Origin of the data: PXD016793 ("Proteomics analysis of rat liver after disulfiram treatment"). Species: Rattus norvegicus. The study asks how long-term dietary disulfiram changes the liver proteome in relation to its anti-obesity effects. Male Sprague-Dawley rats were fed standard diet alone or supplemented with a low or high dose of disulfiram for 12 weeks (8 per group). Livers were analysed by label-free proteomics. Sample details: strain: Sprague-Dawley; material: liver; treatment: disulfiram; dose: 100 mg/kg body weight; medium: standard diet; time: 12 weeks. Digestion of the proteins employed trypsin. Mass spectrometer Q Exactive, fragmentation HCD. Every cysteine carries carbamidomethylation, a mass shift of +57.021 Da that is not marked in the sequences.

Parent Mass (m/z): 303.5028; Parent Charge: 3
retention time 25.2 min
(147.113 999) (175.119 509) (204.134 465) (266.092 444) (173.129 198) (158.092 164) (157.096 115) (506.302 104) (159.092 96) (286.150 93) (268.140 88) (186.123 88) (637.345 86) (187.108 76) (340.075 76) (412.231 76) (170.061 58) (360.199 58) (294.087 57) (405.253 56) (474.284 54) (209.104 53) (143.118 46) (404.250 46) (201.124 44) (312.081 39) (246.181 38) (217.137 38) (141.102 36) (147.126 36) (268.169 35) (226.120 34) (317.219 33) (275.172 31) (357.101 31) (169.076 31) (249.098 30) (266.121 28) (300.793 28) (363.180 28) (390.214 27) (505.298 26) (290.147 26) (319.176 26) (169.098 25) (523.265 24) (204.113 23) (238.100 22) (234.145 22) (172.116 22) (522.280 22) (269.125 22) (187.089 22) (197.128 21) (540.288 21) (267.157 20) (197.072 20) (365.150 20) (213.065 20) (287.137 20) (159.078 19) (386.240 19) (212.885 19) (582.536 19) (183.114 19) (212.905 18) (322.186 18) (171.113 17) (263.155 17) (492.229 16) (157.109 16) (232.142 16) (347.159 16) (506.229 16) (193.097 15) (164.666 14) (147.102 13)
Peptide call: ASLPQHAGK (high)
Formula: C39H65N13O12
Error: -1.1 ppm
Matched intensity: 36%
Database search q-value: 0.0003
Protein match: Nucleolar and coiled-body phosphoprotein 1 (Nolc1, P41777)
Organism: Rattus norvegicus
Residues whose order the peaks leave open: A1-S2
Explained peaks:
147.113,y1
159.078,b2
186.123,y2-H2O
187.108,y2-NH3
204.134,y2
275.172,y3
319.176,y6^2+
363.180,internal PQH
412.231,y4
523.265,y5-NH3
540.288,y5
637.345,y6